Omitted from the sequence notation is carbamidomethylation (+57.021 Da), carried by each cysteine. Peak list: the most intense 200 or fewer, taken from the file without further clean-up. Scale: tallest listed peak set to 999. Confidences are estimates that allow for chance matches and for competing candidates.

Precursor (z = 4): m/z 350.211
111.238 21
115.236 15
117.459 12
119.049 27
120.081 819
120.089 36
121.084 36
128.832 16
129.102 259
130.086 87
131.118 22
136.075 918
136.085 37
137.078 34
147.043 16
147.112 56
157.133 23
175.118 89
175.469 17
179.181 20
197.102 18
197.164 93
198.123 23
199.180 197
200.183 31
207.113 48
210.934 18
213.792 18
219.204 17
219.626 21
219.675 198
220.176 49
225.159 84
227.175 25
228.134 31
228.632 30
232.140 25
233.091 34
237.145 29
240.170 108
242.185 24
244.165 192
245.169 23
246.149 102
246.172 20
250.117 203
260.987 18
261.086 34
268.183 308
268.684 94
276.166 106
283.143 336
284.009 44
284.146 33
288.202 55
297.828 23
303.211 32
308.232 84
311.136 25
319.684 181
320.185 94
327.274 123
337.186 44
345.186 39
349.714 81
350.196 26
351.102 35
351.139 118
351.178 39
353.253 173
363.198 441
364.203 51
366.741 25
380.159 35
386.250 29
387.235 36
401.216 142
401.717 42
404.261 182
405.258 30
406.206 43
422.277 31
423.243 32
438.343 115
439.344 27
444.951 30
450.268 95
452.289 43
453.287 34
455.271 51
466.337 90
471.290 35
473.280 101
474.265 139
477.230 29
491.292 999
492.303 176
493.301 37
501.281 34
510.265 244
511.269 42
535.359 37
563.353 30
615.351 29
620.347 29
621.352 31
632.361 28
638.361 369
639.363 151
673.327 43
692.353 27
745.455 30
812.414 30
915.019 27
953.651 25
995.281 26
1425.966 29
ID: KKILNYFSTRK
How sure: 99%
Modifications: none | Bonds covered: 8 of 10 | Protein match: Triacylglycerol hydrolase DDHD2 (DDHD2, O94830) | Residues: 435-445 | Taxon: Homo sapiens
Annotated peaks: 491.292 y4+; 136.075 immonium Y; 120.081 immonium F; 638.361 y5+; 283.143 int YF-CO; 129.102 b2++; 199.180 int IL-CO; 404.261 y3+; 319.684 y5++; 353.253 b3-NH3+; 639.363 y5+ 13C; 401.216 y6++; 474.265 y4-NH3+; 240.170 b2-NH3+; 246.149 y4++; 473.280 y4-H2O+; 320.185 y5++ 13C; 466.337 b4-NH3+; 130.086 y1-NH3+; 147.112 y1+; 401.717 y6++ 13C; 345.186 int STR; 387.235 y3-NH3+; 121.084 immonium F 13C; 137.078 immonium Y 13C; 284.146 int YF-CO 13C; 303.211 y2+; 200.183 int IL-CO 13C; 228.134 int LN; 386.250 y3-H2O+; 237.145 y4-H2O++; 620.347 y5-H2O+; 311.136 int YF; 227.175 int IL; 242.185 b4++

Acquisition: The sample material stems from Homo sapiens. The proteins were cleaved with trypsin. Fragmentation type: HCD.